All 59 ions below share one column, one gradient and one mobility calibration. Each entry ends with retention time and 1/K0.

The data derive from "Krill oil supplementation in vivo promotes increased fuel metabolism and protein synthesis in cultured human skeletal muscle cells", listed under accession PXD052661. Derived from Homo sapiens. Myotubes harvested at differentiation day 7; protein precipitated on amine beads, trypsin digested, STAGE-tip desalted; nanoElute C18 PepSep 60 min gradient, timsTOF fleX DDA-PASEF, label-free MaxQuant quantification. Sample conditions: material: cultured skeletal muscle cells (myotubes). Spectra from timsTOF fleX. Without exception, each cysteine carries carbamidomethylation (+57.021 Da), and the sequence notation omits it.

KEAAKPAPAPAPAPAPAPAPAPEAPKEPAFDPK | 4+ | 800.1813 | 21.1 min | 0.990
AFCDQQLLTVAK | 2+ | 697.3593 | 28.6 min | 0.925
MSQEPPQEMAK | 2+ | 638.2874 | 11.0 min | 0.855
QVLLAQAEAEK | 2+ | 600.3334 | 18.1 min | 0.880
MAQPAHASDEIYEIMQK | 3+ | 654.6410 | 28.3 min | 0.860
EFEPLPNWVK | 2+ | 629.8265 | 30.4 min | 0.864
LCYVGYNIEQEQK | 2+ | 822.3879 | 24.0 min | 0.980
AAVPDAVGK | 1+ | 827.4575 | 24.6 min | 1.207
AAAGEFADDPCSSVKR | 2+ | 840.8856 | 13.7 min | 1.007
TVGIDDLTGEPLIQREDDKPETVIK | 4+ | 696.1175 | 33.1 min | 0.866
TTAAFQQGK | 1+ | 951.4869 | 7.9 min | 1.271
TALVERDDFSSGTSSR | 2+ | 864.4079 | 15.1 min | 1.001
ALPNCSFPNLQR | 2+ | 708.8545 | 26.3 min | 0.910
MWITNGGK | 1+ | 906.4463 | 17.0 min | 1.272
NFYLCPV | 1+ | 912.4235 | 37.1 min | 1.274
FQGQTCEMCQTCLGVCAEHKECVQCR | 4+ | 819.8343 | 18.5 min | 0.919
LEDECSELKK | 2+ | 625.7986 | 8.2 min | 0.856
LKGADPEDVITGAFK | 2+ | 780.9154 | 31.4 min | 0.946
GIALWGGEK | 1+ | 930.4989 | 25.3 min | 1.275
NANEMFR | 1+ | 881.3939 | 11.4 min | 1.240
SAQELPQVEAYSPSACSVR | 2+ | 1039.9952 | 26.9 min | 1.076
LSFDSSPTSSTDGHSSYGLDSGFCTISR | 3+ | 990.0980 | 32.8 min | 0.942
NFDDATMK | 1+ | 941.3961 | 11.9 min | 1.275
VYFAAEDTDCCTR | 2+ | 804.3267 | 18.4 min | 0.955
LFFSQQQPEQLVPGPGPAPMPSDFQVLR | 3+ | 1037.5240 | 53.7 min | 0.945
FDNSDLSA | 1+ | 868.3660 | 18.2 min | 1.228
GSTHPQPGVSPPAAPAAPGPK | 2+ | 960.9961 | 15.9 min | 1.026
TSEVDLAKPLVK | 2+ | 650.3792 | 20.4 min | 0.915
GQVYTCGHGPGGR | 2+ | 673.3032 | 7.7 min | 0.895
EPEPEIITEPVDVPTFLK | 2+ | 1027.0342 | 49.2 min | 1.096
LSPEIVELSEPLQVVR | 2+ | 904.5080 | 45.9 min | 1.022
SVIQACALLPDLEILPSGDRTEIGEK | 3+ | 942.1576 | 50.1 min | 0.927
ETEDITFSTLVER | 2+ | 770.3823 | 34.4 min | 0.943
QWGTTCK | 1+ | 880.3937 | 8.0 min | 1.226
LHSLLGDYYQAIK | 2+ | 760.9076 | 30.6 min | 0.982
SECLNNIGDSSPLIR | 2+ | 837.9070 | 27.9 min | 0.973
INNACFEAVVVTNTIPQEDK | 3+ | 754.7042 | 35.0 min | 0.927
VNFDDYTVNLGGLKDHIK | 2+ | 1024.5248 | 32.8 min | 1.098
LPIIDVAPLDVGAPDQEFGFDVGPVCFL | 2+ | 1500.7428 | 65.5 min | 1.264
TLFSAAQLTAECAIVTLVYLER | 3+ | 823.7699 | 65.3 min | 0.986
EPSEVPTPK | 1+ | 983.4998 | 11.4 min | 1.274
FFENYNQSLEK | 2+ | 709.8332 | 23.2 min | 0.930
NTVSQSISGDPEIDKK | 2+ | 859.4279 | 14.0 min | 1.019
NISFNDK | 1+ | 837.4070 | 12.1 min | 1.218
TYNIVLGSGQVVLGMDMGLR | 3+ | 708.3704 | 52.9 min | 0.901
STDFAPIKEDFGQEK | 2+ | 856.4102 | 24.1 min | 1.033
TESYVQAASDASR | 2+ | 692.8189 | 13.8 min | 0.894
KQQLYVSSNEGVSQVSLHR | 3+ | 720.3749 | 18.5 min | 0.902
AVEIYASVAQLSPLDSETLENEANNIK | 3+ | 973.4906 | 49.6 min | 0.973
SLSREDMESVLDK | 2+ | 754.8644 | 21.7 min | 0.942
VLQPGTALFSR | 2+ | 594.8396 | 28.6 min | 0.858
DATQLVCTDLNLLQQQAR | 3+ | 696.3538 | 46.1 min | 0.862
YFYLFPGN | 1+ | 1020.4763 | 48.1 min | 1.275
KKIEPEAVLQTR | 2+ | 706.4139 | 13.8 min | 0.914
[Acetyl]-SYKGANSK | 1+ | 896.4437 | 7.6 min | 1.239
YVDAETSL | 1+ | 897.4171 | 21.5 min | 1.256
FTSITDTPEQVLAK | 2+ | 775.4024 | 30.6 min | 0.984
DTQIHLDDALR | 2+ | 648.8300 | 24.4 min | 0.900
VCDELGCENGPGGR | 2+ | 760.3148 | 12.6 min | 0.913